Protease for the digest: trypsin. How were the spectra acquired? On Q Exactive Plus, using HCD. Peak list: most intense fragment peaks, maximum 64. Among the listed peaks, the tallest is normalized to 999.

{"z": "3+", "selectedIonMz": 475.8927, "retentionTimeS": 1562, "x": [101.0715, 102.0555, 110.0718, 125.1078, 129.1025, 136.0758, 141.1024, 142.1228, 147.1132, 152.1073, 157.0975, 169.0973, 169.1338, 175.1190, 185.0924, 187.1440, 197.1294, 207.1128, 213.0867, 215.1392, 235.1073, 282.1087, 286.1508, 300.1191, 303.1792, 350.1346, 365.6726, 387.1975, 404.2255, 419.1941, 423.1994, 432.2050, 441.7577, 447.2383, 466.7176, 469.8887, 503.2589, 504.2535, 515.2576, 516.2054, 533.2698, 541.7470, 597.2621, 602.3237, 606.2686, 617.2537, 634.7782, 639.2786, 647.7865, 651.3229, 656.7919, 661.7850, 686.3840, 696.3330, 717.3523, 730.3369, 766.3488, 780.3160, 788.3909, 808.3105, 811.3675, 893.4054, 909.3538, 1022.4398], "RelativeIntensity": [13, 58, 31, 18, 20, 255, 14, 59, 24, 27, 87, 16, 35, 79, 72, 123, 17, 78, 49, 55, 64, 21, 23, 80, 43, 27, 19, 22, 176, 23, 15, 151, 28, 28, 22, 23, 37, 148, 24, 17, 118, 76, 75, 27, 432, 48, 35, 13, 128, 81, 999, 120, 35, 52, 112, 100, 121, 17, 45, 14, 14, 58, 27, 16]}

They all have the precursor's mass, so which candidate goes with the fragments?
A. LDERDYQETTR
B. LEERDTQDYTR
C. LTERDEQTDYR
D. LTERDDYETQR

Pick D, LTERDDYETQR.

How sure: high
Labelled peaks: 101.0715 [immonium Q]; 102.0555 [immonium E]; 136.0758 [immonium Y]; 175.1190 [y1]; 187.1440 [a2]; 197.1294 [b2-H2O]; 215.1392 [b2]; 286.1508 [y2-NH3]; 303.1792 [y2]; 365.6726 [b6++]; 387.1975 [y3-NH3]; 404.2255 [y3]; 469.8887 [precursor-H2O+++]; 515.2576 [y4-H2O]; 516.2054 [internal ERDD]; 533.2698 [y4]; 541.7470 [y8++]; 597.2621 [y9-H2O++]; 606.2686 [y9++]; 647.7865 [y10-H2O++]; 656.7919 [y10++]; 696.3330 [y5]; 730.3369 [b6]; 893.4054 [b7]; 909.3538 [y7-NH3]; 1022.4398 [b8]
Likely also present: SPDFGGSQR, charge 2, m/z 475.72; its peaks: 185.0924 [b2]; 300.1191 [b3]; 504.2535 [y5]; 651.3229 [y6]; 766.3488 [y7]